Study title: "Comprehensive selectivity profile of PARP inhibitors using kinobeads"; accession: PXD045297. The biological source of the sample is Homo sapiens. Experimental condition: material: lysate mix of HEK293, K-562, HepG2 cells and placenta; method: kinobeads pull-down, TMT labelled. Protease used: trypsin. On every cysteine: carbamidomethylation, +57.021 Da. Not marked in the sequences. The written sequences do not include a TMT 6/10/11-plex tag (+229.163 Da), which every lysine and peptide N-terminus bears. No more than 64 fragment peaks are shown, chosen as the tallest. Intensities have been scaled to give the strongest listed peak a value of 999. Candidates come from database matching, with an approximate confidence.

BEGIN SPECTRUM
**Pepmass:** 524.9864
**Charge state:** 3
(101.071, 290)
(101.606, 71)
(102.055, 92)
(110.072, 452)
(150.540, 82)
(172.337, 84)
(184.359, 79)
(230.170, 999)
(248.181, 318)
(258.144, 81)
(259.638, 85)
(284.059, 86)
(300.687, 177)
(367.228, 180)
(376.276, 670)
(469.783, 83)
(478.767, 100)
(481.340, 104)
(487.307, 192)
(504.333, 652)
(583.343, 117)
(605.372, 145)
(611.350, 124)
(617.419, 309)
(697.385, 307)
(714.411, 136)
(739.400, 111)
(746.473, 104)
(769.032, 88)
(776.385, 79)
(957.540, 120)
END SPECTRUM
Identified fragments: 376.276: y1 +K; 504.333: y2 +Q; 617.419: y3 +I; 746.473: y4 +E; 300.687: b3^2+ +RVD; 714.411: b4 +N; 478.767: b6^2+ +IE; 583.343: b3-17; 697.385: b4-17; 101.071: immonium Q; 102.055: immonium E; 230.170: whole tag
Peptide candidates:
  RVDNIEIQK - 0.99
Protein match: Tetratricopeptide repeat protein 14 (TTC14, Q96N46) | Residues whose order the peaks leave open: R1-D3